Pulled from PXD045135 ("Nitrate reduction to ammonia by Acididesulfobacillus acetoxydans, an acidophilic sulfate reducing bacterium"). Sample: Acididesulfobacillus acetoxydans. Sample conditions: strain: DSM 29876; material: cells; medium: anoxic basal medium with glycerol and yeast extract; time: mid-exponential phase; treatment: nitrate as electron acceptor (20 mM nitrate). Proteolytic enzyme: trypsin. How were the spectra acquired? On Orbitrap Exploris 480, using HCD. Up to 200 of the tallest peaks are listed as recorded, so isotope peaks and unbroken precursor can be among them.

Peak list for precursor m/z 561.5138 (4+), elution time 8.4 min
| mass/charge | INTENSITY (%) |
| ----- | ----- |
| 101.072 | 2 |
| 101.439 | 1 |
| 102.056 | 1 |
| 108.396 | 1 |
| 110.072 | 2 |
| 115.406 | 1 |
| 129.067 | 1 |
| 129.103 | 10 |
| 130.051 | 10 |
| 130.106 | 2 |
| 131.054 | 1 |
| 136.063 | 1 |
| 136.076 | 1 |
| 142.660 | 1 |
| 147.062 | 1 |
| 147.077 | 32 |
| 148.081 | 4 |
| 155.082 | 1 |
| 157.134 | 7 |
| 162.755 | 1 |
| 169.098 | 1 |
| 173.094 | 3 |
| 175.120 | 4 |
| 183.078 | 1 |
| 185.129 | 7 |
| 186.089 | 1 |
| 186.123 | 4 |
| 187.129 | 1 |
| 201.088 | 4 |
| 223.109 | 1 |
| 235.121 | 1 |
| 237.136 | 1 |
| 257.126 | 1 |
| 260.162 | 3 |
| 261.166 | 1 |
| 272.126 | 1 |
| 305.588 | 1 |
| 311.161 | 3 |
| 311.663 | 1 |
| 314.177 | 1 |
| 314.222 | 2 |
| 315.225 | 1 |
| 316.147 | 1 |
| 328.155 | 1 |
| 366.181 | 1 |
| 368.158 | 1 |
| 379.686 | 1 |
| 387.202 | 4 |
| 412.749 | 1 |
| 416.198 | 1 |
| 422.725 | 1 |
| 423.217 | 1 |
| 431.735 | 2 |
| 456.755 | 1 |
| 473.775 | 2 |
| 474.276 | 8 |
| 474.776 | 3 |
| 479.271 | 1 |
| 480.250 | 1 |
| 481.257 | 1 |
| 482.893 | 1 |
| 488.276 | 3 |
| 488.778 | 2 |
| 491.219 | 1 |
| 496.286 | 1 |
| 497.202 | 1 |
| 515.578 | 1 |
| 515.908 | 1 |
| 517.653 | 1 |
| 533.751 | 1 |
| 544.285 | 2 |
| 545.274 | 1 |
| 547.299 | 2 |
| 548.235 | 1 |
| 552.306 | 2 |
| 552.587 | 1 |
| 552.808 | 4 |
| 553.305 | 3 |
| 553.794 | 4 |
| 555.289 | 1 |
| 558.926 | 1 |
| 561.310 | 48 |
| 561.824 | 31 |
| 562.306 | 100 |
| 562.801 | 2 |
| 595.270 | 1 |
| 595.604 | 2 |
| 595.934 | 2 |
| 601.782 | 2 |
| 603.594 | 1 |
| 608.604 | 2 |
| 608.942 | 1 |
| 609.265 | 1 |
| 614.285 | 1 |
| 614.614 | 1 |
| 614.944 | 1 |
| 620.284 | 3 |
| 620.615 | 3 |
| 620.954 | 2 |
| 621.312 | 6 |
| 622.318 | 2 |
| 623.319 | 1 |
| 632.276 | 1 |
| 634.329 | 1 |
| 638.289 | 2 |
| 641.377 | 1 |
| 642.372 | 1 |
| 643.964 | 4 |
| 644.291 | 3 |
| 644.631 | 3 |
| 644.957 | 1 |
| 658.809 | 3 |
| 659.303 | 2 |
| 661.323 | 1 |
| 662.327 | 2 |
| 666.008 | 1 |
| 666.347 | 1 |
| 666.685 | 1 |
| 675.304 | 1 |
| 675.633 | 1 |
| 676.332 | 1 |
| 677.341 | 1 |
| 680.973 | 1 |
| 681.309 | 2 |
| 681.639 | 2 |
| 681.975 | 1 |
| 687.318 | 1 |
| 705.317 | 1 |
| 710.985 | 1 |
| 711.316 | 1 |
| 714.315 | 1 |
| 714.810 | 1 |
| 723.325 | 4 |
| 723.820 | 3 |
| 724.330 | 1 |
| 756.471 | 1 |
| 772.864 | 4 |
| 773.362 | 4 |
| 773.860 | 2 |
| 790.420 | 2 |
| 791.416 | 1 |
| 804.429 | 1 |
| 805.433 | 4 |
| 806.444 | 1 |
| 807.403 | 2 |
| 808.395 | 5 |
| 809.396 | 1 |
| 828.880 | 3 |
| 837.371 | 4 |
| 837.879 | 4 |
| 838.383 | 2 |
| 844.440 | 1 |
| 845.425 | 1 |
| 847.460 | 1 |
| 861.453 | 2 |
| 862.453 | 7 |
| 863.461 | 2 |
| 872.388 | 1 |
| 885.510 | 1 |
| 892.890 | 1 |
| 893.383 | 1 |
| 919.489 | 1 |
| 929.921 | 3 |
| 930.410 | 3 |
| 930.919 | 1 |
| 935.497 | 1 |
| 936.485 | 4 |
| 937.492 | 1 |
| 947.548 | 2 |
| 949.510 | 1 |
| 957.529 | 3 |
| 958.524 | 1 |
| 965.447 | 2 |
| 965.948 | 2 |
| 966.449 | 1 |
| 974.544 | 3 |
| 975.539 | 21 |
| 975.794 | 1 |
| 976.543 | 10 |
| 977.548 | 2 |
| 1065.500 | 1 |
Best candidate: IAEAGQEVENHGYSHPHPDR (confidence 0.99)
Modified residues: none; Theoretical neutral mass: 2242.0152 Da; Precursor error: +4.9 ppm; Intensity explained: 18%; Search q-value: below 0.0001; From protein: Glycoside hydrolase/deacetylase, beta/alpha-barrel (DEACI_0966, A0A8S0X0E3); Protein positions: 96-115; Residues whose order the peaks leave open: I1-A2, G5-Q6, G12-Y13, P16-H17, P18-D19
What each peak is:
101.07	imm Q
102.06	imm E
110.07	imm H
136.08	imm Y
157.13	a2
175.12	y1
185.13	b2
257.13	internal AGQ
272.13	internal AEA
311.16	y5^2
311.66	y5^2 M+1
314.18	b3
379.69	y6^2
387.20	y3
515.58	y13^3
515.91	y13^3 M+1
601.78	y10^2
620.28	y16^3
620.62	y16^3 M+1
620.95	y16^3 M+2
621.31	y5
622.32	y5 M+1
623.32	y5 M+2
643.96	y17^3
658.81	y11^2
714.32	y12-H2O^2
714.81	y12-NH3^2
723.33	y12^2
772.86	y13^2
773.36	y13^2 M+1
773.86	y13^2 M+2
828.88	y14-NH3^2
837.37	y14^2
837.88	y14^2 M+1
838.38	y14^2 M+2
845.43	y7
892.89	y15-NH3^2
929.92	y16^2
965.45	y17^2
965.95	y17^2 M+1
966.45	y17^2 M+2
1065.50	y9